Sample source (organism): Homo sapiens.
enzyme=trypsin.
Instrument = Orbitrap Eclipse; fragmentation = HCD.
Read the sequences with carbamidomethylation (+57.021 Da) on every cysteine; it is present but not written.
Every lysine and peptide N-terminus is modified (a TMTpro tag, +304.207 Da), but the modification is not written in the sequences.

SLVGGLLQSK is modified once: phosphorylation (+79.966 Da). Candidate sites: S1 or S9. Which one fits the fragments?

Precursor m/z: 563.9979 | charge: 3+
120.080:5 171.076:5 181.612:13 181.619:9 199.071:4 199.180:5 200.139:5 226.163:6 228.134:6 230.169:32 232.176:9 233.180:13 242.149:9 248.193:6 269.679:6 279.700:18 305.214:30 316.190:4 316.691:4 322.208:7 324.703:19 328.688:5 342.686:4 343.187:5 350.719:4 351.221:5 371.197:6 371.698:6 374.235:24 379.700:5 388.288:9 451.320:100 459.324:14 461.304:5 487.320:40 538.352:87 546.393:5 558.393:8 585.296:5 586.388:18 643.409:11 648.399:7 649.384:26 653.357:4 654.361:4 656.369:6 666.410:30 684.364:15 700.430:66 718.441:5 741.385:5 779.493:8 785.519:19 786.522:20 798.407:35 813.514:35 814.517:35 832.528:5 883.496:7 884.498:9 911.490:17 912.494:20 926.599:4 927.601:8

Looking at y2 at 538.352, y3 at 666.410 and b5 at 798.407, the match is with S1, not with S9. The answer is S1, corresponding to S[Phospho]LVGGLLQSK.

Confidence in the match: 99%
Annotated peaks: y1(2+) (226.163); internal GGL (228.134); internal LQ (242.149); y2(2+) (269.679); cleaved tag (305.214); y3-18(2+) (324.703); y1 (451.320); b2-98 (487.320); y2 (538.352); b2 (585.296); b3-98 (586.388); b4-98 (643.409); y3-18 (648.399); y3-17 (649.384); a3 (656.369); y3 (666.410); b3 (684.364); b5-98 (700.430); b4 (741.385); y4 (779.493); b5 (798.407); b6-98 (813.514); b6-98+i (814.517); a6 (883.496); b6 (911.490); b7-98 (926.599)